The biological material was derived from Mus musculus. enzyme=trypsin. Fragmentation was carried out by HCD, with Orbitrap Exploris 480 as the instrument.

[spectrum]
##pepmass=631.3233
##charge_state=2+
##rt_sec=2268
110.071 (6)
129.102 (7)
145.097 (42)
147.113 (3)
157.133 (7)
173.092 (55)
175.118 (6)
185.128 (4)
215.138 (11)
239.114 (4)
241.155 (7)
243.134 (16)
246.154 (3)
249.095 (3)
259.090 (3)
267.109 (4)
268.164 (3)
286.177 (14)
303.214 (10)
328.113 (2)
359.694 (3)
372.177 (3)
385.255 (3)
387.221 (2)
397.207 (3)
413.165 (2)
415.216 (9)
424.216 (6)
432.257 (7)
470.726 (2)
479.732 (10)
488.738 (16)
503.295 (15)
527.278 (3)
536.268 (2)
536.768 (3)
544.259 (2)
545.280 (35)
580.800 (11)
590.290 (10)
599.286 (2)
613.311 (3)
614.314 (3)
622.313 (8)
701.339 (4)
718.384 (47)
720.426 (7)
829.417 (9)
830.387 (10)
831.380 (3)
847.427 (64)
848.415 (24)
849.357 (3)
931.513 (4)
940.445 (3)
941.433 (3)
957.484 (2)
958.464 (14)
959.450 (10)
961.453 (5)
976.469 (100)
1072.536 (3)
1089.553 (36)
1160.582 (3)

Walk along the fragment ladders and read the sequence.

With a charge of 2+, the precursor at m/z 631.3233 amounts to 1260.632 Da as a neutral molecule.

y series | from C-terminus | start H2O + H+ (19.018):
y1 147.113: +128.095 = K
y2 303.214: +156.101 = R
y3 432.257: +129.043 = E
y4 503.295: +71.038 = A
y6 718.384: +215.089 = possibly N + T, or Q + S (order not shown)
y7 847.427: +129.043 = E
y8 976.469: +129.042 = E
y9 1089.553: +113.084 = L/I
y10 1160.582: +71.029 = A
The whole peptide (MH+) lies 101.06 above the last y ion, matching T

Start at 1.007 (a proton) and follow the b series from the N-terminus:
b2 173.092: +172.085 = possibly A + T (order not shown)
b3 286.177: +113.085 = L/I
b4 415.216: +129.039 = E
b5 544.259: +129.043 = E
b 830.387: +286.128 = a gap that this step does not resolve
The last b ion falls 413.24 short of MH+ minus water, which corresponds to a gap that this step does not resolve

These steps get as far as TALEE[215.089 Da]AERK, leaving the gaps open. I and L are not distinguished.

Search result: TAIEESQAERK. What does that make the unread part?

215.089 = SQ (calculated 215.091)
The peptide's calculated mass is 1260.631 Da.

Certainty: 0.99
Interpreted peaks:
- 147.113: y(1)
- 303.214: y(2)
- 432.257: y(3)
- 503.295: y(4)
- 718.384: y(6)
- 359.694: y(6)++
- 847.427: y(7)
- 424.216: y(7)++
- 976.469: y(8)
- 488.738: y(8)++
- 1089.553: y(9)
- 545.280: y(9)++
- 1160.582: y(10)
- 580.800: y(10)++
- 173.092: b(2)
- 286.177: b(3)
- 415.216: b(4)
- 544.259: b(5)
- 830.387: b(8)
- 129.102: y(1)-H2O
- 829.417: y(7)-H2O
- 958.464: y(8)-H2O
- 479.732: y(8)-H2O++
- 1072.536: y(9)-NH3
- 536.268: y(9)-H2O++
- 536.768: y(9)-NH3++
- 268.164: b(3)-H2O
- 397.207: b(4)-H2O
- 145.097: a(2)
- 387.221: a(4)
- 622.313: precursor-H2O++
- 157.133: int(AI-CO)
- 185.128: int(AI)
- 215.138: int(IE-CO)
- 243.134: int(IE)
- 259.090: int(EE)
- 372.177: int(IEE)